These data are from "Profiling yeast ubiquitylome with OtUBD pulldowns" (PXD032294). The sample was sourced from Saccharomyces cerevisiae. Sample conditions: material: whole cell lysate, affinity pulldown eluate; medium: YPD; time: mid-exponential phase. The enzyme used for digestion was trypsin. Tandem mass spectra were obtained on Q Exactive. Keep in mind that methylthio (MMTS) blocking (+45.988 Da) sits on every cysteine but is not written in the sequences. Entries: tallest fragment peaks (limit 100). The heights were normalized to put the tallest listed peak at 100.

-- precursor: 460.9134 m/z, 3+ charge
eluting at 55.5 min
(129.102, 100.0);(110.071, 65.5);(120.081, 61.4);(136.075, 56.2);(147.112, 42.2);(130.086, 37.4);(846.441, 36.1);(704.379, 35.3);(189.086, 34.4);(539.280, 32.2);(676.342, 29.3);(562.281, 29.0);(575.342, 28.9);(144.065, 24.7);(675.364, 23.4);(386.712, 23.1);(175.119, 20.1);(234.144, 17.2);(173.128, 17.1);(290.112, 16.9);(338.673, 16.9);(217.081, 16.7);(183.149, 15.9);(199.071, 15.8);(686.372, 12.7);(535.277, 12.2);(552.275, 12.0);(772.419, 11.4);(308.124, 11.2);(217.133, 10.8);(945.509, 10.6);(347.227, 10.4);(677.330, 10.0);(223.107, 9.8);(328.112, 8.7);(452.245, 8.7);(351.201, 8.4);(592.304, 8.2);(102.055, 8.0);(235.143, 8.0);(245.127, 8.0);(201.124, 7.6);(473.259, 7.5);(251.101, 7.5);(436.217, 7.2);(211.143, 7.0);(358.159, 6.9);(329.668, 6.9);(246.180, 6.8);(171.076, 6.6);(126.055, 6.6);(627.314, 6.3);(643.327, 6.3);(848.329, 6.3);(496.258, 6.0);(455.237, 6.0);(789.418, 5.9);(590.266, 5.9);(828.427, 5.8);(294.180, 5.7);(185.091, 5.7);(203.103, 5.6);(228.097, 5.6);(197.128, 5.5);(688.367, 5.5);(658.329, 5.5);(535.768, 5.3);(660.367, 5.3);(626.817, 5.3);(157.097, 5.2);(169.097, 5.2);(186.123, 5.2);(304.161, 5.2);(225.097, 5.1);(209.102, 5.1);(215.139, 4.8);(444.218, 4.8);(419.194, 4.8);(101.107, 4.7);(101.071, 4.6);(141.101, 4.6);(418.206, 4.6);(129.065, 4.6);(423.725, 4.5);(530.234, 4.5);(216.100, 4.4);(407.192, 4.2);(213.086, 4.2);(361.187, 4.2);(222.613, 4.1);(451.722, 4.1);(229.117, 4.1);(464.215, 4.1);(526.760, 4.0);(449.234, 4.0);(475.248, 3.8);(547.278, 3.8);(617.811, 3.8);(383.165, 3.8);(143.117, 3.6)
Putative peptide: KGSYVGIHSTGFK, 99%
Modifications: none; Formula: C63H97N17O18; Theoretical neutral mass: 1379.7197 Da; Error: -1.0 ppm; Bonds covered: 11 of 12; Order taken from the database: S3-Y4
Ion assignments: 101.11 a1, 110.07 imm. H, 120.08 imm. F, 129.10 y1-H2O, 130.09 y1-NH3, 136.08 imm. Y, 147.11 y1, 157.10 internal-VG, 169.10 b2-NH3, 171.08 internal-ST-H2O, 186.12 b2, 189.09 internal-ST, 223.11 internal-SY-CO, 225.10 internal-HS, 251.10 internal-SY, 290.11 internal-GSY-H2O, 294.18 y2, 308.12 internal-GSY, 329.67 y6-H2O++, 338.67 y6++, 351.20 y3, 383.17 internal-HSTG, 407.19 internal-GSYV, 418.21 b4-H2O, 419.19 b4-NH3, 423.73 y8++, 436.22 b4, 452.25 y4, 455.24 precursor-NH3+++, 473.26 y9++, 535.77 b11-NH3++, 539.28 y5, 592.30 b6, 617.81 b12++, 626.82 y12++, 627.31 y12++ isotope, 658.33 y6-H2O, 676.34 y6, 688.37 b7-NH3, 789.42 y7, 828.43 y8-H2O, 846.44 y8, 945.51 y9